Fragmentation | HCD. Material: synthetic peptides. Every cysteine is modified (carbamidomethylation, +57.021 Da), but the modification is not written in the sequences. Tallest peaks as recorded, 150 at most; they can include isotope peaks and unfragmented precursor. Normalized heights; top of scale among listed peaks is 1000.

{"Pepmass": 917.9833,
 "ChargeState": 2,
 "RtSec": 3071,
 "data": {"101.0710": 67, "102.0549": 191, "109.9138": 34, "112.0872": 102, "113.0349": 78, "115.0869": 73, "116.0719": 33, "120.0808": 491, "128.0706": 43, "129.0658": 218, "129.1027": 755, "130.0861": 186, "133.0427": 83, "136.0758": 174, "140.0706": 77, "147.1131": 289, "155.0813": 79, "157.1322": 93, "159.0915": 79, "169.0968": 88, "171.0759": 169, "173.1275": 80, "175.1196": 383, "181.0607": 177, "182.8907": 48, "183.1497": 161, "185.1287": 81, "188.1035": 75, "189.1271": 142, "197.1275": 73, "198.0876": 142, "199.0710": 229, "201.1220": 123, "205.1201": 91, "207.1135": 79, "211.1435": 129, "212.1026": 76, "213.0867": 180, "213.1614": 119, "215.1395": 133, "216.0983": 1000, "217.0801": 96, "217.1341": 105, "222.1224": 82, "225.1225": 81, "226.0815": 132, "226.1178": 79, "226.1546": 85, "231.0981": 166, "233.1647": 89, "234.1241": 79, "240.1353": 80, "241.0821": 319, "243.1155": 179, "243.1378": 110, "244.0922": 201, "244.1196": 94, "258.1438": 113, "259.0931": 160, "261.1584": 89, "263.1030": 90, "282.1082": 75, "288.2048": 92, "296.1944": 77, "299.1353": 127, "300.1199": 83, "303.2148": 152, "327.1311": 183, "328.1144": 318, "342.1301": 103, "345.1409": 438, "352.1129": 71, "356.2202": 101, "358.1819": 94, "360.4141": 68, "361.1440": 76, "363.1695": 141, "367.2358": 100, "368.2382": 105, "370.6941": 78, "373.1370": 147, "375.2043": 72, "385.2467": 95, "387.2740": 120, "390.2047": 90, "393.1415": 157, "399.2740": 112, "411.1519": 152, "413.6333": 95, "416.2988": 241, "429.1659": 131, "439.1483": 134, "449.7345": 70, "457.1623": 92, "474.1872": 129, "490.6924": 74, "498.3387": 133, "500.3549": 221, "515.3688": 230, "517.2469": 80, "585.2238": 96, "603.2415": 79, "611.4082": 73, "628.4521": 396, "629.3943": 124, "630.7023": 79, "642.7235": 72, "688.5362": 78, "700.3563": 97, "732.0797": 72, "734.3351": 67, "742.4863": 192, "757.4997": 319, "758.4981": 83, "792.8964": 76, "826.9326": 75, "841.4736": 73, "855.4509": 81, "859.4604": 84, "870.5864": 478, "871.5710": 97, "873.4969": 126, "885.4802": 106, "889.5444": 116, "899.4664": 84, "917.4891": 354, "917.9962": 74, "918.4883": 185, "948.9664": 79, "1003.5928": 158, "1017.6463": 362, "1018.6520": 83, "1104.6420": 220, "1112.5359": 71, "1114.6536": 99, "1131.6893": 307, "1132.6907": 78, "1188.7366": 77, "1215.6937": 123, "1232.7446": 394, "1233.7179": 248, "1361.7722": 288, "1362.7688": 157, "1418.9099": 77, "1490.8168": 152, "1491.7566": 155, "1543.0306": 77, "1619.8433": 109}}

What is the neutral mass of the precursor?
Subtract 1.00728 from the m/z and multiply the result by 2: 1833.952 Da.

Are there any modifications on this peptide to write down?
No modifications to list.

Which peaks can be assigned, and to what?
147.1131,y1+ +K
303.2148,y2+ +R
416.2988,y3+ +L
515.3688,y4+ +V
628.4521,y5+ +L
757.4997,y6+ +E
870.5864,y7+ +L
1017.6463,y8+ +F
1131.6893,y9+ +N
1232.7446,y10+ +T
1361.7722,y11+ +E
1490.8168,y12+ +E
216.0983,b2+ +TN
345.1409,b3+ +E
474.1872,b4+ +E
129.1027,y1-H2O+
130.0861,y1-NH3+
399.2740,y3-NH3+
498.3387,y4-NH3+
1114.6536,y9-NH3+
198.0876,b2-H2O+
199.0710,b2-NH3+
327.1311,b3-H2O+
328.1144,b3-NH3+
457.1623,b4-NH3+
585.2238,b5-H2O+
188.1035,a2+
213.0867,ET-H2O internal
213.1614,LV internal
226.0815,NE-H2O internal
231.0981,ET internal
233.1647,FL-CO internal
241.0821,EE-H2O internal
244.0922,NE internal
259.0931,EE internal
261.1584,FL internal
356.2202,LEL internal
363.1695,TNF internal
373.1370,NEE internal
375.2043,NFL internal
390.2047,FLE internal
102.0549,E immonium
112.0872,R-NH3 immonium
120.0808,F immonium
758.4981,y6+ isotope
1018.6520,y8+ isotope
1132.6907,y9+ isotope
1362.7688,y11+ isotope

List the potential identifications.
TNEEETNFLELVLRK
Estimated probability: 99%
Alternative assignments: none in contention